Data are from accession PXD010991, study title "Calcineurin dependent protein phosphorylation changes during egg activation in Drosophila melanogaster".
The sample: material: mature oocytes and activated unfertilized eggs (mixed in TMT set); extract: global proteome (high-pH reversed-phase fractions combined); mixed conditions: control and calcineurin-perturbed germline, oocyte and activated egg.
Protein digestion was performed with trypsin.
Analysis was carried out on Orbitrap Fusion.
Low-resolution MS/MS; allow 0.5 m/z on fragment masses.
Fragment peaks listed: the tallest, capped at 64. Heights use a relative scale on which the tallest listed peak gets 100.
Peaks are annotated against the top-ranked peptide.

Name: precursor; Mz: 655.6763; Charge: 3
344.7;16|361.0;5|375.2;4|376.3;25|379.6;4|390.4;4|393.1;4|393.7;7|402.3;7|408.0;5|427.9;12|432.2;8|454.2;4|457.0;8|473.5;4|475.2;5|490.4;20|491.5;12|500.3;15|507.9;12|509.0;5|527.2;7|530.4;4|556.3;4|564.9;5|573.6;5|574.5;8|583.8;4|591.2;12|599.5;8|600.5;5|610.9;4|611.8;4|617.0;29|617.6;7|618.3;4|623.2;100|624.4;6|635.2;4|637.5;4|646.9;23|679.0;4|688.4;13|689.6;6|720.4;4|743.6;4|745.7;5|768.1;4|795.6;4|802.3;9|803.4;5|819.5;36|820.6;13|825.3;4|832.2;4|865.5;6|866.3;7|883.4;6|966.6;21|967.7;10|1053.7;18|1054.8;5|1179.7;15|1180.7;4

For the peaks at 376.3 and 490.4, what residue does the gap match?
The residue mass of asparagine (N) is 114.0, which matches the gap of 114.1.

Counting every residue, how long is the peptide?
Length: 13 residues.

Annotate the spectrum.
623.2 [parent-H3PO4^3] | 819.5 [b5] | 376.3 [y1] | 966.6 [b6] | 490.4 [y2] | 1053.7 [b7] | 344.7 [y4^2] | 500.3 [y7^2] | 1179.7 [b9-H3PO4] | 820.6 [b5 isotope] | 688.4 [y4] | 591.2 [y3] | 967.7 [b6 isotope] | 457.0 [y6^2] | 1054.8 [b7 isotope] | 408.0 [y6-H3PO4^2] | 795.6 [b12^2] | 1180.7 [b9-H3PO4 isotope]

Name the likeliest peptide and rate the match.
[TMT6plex]-VVEYVFSGS[Phospho]PTNK[TMT6plex], probability 98%

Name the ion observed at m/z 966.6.
Peak m/z 966.6 -> b6: the first 6 residues (VVEYVF), charge 1+.

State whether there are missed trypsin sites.
No site was missed.